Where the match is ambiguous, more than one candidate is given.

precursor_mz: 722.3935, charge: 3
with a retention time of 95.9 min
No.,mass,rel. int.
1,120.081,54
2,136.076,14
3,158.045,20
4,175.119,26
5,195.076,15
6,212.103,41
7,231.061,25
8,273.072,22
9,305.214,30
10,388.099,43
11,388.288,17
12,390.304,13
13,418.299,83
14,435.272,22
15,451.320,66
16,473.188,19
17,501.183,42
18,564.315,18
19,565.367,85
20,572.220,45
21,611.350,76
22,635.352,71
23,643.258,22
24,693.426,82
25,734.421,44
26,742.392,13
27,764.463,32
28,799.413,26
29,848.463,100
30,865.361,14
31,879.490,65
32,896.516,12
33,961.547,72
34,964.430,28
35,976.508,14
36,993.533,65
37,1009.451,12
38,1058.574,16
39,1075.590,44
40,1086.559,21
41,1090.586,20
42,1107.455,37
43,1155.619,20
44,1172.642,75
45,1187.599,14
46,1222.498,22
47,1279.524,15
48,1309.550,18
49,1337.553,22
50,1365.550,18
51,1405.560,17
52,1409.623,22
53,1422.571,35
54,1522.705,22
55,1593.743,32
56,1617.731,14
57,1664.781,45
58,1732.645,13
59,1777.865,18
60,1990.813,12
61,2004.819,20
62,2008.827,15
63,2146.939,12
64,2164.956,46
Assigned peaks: 120.081 imm. F; 175.119 y_1; 212.103 NP internal; 305.214 whole tag; 390.304 a_1; 418.299 b_1; 435.272 y_3; 564.315 y_4; 565.367 b_2; 635.352 y_5; 693.426 b_3; 734.421 y_6; 764.463 b_4; 848.463 y_7; 879.490 b_5; 961.547 y_8; 976.508 b_6-NH3; 993.533 b_6; 1075.590 y_9; 1090.586 b_7; 1155.619 y_10-NH3; 1172.642 y_10; 1187.599 b_8-NH3
Proposed sequence: (+304.21)-LFQADNPNLNVAEFLR (99%)
From protein: RCG56860, isoform CRA_a (Zcchc18, A6KNV0)
Taxon: Rattus norvegicus
Order not shown by the fragments: F14-L15

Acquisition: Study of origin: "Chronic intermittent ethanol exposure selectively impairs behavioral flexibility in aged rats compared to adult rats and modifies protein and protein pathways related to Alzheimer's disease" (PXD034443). Organism of origin: Rattus norvegicus. The digestion used trypsin. The instrument in this experiment was Q Exactive HF.